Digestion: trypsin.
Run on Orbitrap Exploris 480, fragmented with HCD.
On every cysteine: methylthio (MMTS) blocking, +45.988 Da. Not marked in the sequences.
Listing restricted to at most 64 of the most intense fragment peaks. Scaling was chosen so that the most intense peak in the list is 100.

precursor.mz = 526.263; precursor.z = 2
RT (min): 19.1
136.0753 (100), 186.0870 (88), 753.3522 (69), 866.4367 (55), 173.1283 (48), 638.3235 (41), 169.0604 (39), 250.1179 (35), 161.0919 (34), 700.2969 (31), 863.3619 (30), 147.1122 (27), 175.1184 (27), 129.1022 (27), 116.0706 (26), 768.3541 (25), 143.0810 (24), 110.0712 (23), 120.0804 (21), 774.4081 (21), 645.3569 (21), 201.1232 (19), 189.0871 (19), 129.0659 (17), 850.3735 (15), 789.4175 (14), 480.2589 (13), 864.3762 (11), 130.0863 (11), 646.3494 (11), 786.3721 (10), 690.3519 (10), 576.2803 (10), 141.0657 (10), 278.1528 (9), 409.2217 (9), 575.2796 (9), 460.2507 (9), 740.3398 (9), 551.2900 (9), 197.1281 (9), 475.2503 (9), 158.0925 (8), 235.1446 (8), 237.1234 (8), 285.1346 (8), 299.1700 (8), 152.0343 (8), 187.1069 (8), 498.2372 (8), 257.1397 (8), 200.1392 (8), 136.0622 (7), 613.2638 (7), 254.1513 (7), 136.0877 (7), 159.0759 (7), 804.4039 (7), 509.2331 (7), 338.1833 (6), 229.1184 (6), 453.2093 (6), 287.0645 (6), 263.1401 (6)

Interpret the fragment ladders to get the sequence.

Precursor (2+) at m/z 526.263: neutral mass 1050.511 Da.

Start at 19.018 (water plus a proton) and follow the y series from the C-terminus:
y1 175.1184: +156.1006 = R
y2 338.1833: +163.0649 = Y
y3 409.2217: +71.0384 = A
y4 480.2589: +71.0372 = A
y5 551.2900: +71.0311 = A
y6 638.3235: +87.0335 = S
y7 753.3522: +115.0287 = D
y8 866.4367: +113.0845 = L/I
Final y -> MH+: 185.08 = a gap (could be A + N, or G + Q, in either order)

b series | from N-terminus | start H+ (1.007):
b2 186.0870: +185.0797 = a gap (could be A + N, or G + Q, in either order)
b3 299.1700: +113.0830 = L/I

What the steps support is (185.0797 Da)LDSAAAYR; they leave the rest open. L stands for leucine or isoleucine, which have the same mass.

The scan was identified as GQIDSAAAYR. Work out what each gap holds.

GQ accounts for the 185.0797 gap (calc. 185.080).
Peptide mass: 1050.509 Da (calculated).

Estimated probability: 0.99
Matched peaks:
Imm-Y	136.0753
a2	158.0925
b2-NH3	169.0604
y1	175.1184
b2	186.0870
b3	299.1700
y2	338.1833
y3	409.2217
y4	480.2589
y5	551.2900
y6	638.3235
y7	753.3522
y8	866.4367